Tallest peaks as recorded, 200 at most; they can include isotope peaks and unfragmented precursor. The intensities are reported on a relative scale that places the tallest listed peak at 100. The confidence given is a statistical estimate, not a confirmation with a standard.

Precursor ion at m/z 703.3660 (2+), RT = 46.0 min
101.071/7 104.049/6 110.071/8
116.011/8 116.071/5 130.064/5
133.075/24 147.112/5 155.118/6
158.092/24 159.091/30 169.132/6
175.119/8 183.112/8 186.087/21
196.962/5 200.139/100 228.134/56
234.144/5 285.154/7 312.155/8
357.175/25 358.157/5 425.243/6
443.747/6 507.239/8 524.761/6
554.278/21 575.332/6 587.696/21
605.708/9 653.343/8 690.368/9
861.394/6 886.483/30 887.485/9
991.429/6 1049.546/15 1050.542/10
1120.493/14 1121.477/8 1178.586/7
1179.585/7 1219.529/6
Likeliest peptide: NIEYPVDLEVSK
Probability: 99%
Modified residues: none
Monoisotopic mass: 1404.7137 Da
Precursor error: +2.7 ppm
Matched intensity: 55%
Order taken from the database: N1-I2, P5-V6, L8-V10
Explained peaks: 147.112: y1, 234.144: y2, 575.332: y5, 690.368: y6, 886.483: y8, 443.747: y8++, 1049.546: y9, 1178.586: y10, 228.134: b2, 357.175: b3, 200.139: a2, 312.155: internal PVD, 358.157: internal DLE, 554.278: internal PVDLE, 653.343: internal PVDLEV, 887.485: y8 M+1, 1050.542: y9 M+1, 1179.585: y10 M+1

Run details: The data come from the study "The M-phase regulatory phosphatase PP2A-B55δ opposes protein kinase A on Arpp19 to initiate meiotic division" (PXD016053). Sample species: Xenopus laevis. The peptides come from proteins digested with trypsin. Tandem mass spectra were obtained on Q Exactive Plus.